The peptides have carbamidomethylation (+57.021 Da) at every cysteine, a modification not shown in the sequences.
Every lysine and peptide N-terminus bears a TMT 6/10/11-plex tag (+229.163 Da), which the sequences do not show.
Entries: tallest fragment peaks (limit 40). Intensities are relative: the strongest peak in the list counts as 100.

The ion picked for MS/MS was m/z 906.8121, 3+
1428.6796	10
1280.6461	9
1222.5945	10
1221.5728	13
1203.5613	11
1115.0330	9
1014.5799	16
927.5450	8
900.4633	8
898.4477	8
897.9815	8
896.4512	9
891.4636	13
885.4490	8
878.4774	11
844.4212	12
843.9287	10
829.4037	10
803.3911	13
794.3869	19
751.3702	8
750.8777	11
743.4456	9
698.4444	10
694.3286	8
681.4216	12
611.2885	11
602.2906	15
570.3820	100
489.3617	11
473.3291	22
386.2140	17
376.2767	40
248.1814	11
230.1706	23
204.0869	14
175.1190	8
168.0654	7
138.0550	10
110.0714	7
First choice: METTHSFGTPSISVSTQQPPK 0.90
Modified residues: only the fixed ones; Theoretical neutral mass: 2717.4100 Da; Mass error: +1.6 ppm; Share of listed intensity explained: 66%; Cleavages seen: 9 of 20; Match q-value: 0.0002; Observed mass: 2717.414 Da; Order taken from the database: M1-H5, S6-T9, P10-S13, T16-Q17
Peaks accounted for:
y1: 376.2767
y2: 473.3291
y3: 570.3820
y4: 698.4444
y6: 927.5450
y7: 1014.5799
b5: 829.4037
b9: 1221.5728
b9^2: 611.2885
b13^2: 803.3911
b15^2: 896.4512
y4-NH3: 681.4216
b9-H2O: 1203.5613
b9-H2O^2: 602.2906
b11-H2O^2: 694.3286
b12-H2O^2: 750.8777
b13-H2O^2: 794.3869
b14-H2O^2: 843.9287
b19-NH3^2: 1115.0330
imm H: 110.0714
intact tag: 230.1706

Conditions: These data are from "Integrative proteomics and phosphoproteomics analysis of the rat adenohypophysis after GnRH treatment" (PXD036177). Sample origin: Rattus norvegicus. Recorded for this sample: material: adenohypophysis; multiplexed conditions: negative control and GnRH (gonadorelin) treated. Protease for the digest: trypsin. The instrument in this experiment was Q Exactive HF; ions were fragmented by HCD.